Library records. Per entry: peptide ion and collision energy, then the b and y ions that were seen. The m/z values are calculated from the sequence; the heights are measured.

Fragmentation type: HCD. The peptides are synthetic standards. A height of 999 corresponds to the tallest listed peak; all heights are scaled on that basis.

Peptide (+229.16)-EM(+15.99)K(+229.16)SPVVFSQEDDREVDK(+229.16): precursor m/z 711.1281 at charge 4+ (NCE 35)
	359.213, 120 = b1
	360.210, 20 = y4^2
	376.276, 480 = y1
	432.257, 30 = b3^2
	438.261, 509 = y5^2
	475.773, 90 = b4^2
	491.303, 200 = y2
	495.775, 999 = y6^2
	553.288, 110 = y7^2
	573.833, 170 = b6^2
	590.371, 180 = y3
	617.809, 20 = y8^2
	623.367, 120 = b7^2
	681.839, 40 = y9^2
	696.902, 50 = b8^2
	719.414, 160 = y4
	725.355, 80 = y10^2
	740.418, 30 = b9^2
	779.421, 70 = y16^3
	798.889, 150 = y11^2
	804.447, 20 = b10^2
	822.746, 30 = b17^3
	828.433, 10 = y17^3
	848.423, 170 = y12^2
	897.957, 30 = y13^2
	926.482, 80 = b12^2
	946.484, 260 = y14^2
	983.995, 20 = b13^2
	990.000, 60 = y15^2
	1233.615, 110 = b17^2
	1234.611, 70 = y8
	1449.702, 20 = y10
	1596.770, 20 = y11
	1695.839, 20 = y12
	1891.960, 20 = y14

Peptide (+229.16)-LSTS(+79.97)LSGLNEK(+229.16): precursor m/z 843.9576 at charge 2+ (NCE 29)
	343.254, 879 = b1
	376.276, 999 = y1
	430.286, 320 = b2
	505.318, 190 = y2
	531.334, 250 = b3
	619.361, 240 = y3
	732.445, 90 = y4
	789.467, 340 = y5
	876.499, 420 = y6
	989.583, 330 = y7

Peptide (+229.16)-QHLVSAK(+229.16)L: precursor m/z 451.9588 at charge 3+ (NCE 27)
	132.102, 10 = y1
	248.147, 310 = b2^2
	304.690, 909 = b3^2
	354.224, 410 = b4^2
	358.229, 50 = b1
	373.752, 10 = y5^2
	397.740, 150 = b5^2
	433.258, 40 = b6^2
	489.360, 200 = y2
	495.288, 909 = b2
	560.397, 180 = y3
	608.372, 190 = b3
	647.429, 999 = y4
	707.440, 30 = b4
	746.497, 330 = y5
	859.581, 20 = y6

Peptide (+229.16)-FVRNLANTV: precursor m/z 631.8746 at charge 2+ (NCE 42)
	118.086, 228 = y1
	219.134, 771 = y2
	333.177, 29 = y3
	373.729, 913 = b4^2
	377.239, 970 = b1
	430.271, 428 = b5^2
	465.790, 571 = b6^2
	476.307, 885 = b2
	517.298, 29 = y5
	522.811, 999 = b7^2
	573.335, 257 = b8^2
	746.451, 143 = b4
	787.442, 171 = y7
	859.535, 171 = b5
	886.510, 257 = y8
	930.572, 143 = b6
	1044.615, 228 = b7

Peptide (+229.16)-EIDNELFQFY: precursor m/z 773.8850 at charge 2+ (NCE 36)
	182.081, 100 = y1
	329.150, 90 = y2
	359.213, 90 = b1
	472.297, 70 = b2
	587.324, 220 = b3
	701.367, 200 = b4
	830.409, 999 = b5
	943.493, 579 = b6
	1090.562, 160 = b7
	1218.620, 50 = b8

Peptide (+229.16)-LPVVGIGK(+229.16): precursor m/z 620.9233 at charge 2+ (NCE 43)
	343.254, 999 = b1
	376.276, 200 = y1
	433.297, 579 = y2
	440.307, 100 = b2
	449.800, 10 = y7^2
	539.375, 140 = b3
	546.381, 140 = y3
	603.403, 470 = y4
	638.444, 60 = b4
	695.465, 80 = b5
	702.471, 300 = y5
	801.540, 60 = y6
	808.549, 20 = b6
	898.592, 390 = y7

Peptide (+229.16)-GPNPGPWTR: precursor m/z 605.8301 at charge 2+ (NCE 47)
	175.119, 579 = y1
	276.167, 100 = y2
	287.192, 440 = b1
	357.190, 30 = y6^2
	384.244, 40 = b2
	414.212, 20 = y7^2
	462.246, 20 = y3
	498.287, 999 = b3
	559.299, 80 = y4
	595.340, 60 = b4
	616.320, 40 = y5
	652.362, 360 = b5
	713.373, 210 = y6
	827.416, 20 = y7
	924.469, 50 = y8

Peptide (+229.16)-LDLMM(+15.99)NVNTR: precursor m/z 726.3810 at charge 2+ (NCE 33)
	175.119, 450 = y1
	276.167, 50 = y2
	343.254, 380 = b1
	458.281, 999 = b2
	489.278, 80 = y4
	571.365, 260 = b3
	603.321, 190 = y5
	702.406, 390 = b4
	849.441, 50 = b5
	881.397, 60 = y7
	963.484, 60 = b6
	994.481, 170 = y8
	1062.552, 40 = b7
	1109.508, 70 = y9

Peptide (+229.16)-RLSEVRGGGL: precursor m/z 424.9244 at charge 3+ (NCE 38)
	132.102, 999 = y1
	189.123, 549 = y2
	193.639, 670 = b1^2
	246.145, 44 = y3
	250.181, 110 = b2^2
	293.697, 99 = b3^2
	303.166, 44 = y4
	358.219, 714 = b4^2
	386.271, 66 = b1
	407.753, 274 = b5^2
	444.251, 22 = y9^2
	459.267, 285 = y5
	542.825, 33 = b8^2
	558.336, 812 = y6
	571.336, 33 = b9^2
	687.378, 187 = y7
	715.430, 55 = b4
	774.410, 274 = y8
	814.498, 33 = b5
	887.495, 110 = y9

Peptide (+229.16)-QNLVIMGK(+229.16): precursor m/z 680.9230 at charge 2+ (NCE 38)
	358.229, 659 = b1
	376.276, 350 = y1
	433.297, 679 = y2
	445.291, 10 = y6^2
	472.272, 829 = b2
	502.312, 10 = y7^2
	564.338, 759 = y3
	585.356, 939 = b3
	677.422, 729 = y4
	684.424, 999 = b4
	776.490, 320 = y5
	797.508, 450 = b5
	889.574, 120 = y6
	928.549, 140 = b6
	985.570, 50 = b7
	1003.617, 190 = y7

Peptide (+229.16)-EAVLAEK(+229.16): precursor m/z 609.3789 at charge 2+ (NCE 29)
	359.213, 699 = b1
	376.276, 859 = y1
	430.250, 350 = b2
	529.318, 979 = b3
	576.355, 999 = y3
	642.402, 619 = b4
	689.440, 679 = y4
	713.440, 589 = b5
	788.508, 300 = y5
	842.482, 290 = b6
	859.545, 519 = y6